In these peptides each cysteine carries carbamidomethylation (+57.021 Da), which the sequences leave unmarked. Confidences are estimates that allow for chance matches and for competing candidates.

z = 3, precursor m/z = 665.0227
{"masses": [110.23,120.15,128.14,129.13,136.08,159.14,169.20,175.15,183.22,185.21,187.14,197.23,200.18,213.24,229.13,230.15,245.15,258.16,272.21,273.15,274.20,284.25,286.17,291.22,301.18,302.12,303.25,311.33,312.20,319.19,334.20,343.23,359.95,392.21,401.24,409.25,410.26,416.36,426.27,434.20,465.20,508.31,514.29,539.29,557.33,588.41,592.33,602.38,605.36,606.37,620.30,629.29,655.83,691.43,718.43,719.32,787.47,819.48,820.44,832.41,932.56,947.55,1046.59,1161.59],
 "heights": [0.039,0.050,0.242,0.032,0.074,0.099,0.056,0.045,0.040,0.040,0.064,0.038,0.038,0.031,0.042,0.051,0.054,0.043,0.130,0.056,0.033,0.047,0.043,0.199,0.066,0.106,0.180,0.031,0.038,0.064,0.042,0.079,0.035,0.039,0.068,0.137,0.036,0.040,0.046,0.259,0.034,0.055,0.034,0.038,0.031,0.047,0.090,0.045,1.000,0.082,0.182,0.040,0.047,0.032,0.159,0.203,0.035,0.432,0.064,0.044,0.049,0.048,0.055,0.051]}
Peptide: [Acetyl]-LYDWVLDNITIPVHPR
Match probability: 90%
Mods: acetylation on the N-terminus; Elemental formula: C94H141N23O25; Calculated monoisotopic mass: 1992.0469 Da; Cleavages seen: 14 of 15; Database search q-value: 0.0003; Precursor neutral mass: 1992.046 Da; Residues the ladder does not order: L1-Y2
Assignments: 175.15 = y1 +R | 272.21 = y2 +P | 409.25 = y3 +H | 508.31 = y4 +V | 605.36 = y5 +P | 303.25 = y5^2 | 718.43 = y6 +I | 819.48 = y7 +T | 932.56 = y8 +I | 1046.59 = y9 +N | 1161.59 = y10 +D | 319.19 = b2 +[Acetyl]-LY | 434.20 = b3 +D | 620.30 = b4 +W | 719.32 = b5 +V | 832.41 = b6 +L | 947.55 = b7 +D | 392.21 = y3-17 | 301.18 = b2-18 | 128.14 = a1 | 291.22 = a2 | 592.33 = a4 | 110.23 = imm. H | 136.08 = imm. Y | 159.14 = imm. W | 606.37 = y5 isotope | 820.44 = y7 isotope

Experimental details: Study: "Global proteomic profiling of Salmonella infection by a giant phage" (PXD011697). Sample origin: Salmonella phage SPN3US. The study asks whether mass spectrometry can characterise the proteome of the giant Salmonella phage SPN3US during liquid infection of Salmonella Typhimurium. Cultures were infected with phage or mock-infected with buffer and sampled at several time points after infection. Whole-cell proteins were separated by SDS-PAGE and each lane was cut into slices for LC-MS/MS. Sample conditions: material: cells; medium: M9CA medium with glucose. The proteins were cleaved with trypsin. Note that the instrument was Orbitrap Fusion Lumos. Fragment m/z values are accurate only to about 0.5.